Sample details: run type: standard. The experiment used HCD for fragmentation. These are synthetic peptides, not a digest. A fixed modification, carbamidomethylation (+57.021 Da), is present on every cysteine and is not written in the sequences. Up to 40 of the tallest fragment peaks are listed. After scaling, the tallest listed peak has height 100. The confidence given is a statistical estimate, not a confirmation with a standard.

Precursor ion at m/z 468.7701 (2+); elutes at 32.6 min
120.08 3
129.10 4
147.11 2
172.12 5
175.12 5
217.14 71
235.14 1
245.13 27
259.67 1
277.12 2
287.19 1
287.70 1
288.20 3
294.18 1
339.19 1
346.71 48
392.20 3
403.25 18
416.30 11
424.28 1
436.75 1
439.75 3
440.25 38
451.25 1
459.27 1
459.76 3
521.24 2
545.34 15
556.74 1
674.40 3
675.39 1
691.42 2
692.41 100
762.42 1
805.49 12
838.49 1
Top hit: MIFEKLR
Confidence: firm, 99%
Elemental formula: C43H73N11O10S
Precursor mass error: -0.7 ppm
Share of listed intensity explained: 82%
Bond coverage: 6 of 6
Order not fixed by the main ion series: none
Fragment matches: 175.12 [y1]; 288.20 [y2]; 416.30 [y3]; 545.34 [y4]; 692.41 [y5]; 346.71 [y5++]; 805.49 [y6]; 403.25 [y6++]; 245.13 [b2]; 392.20 [b3]; 521.24 [b4]; 762.42 [b6]; 674.40 [y5-H2O]; 217.14 [a2]; 459.76 [prec-H2O++]; 277.12 [int. FE]; 120.08 [imm. F]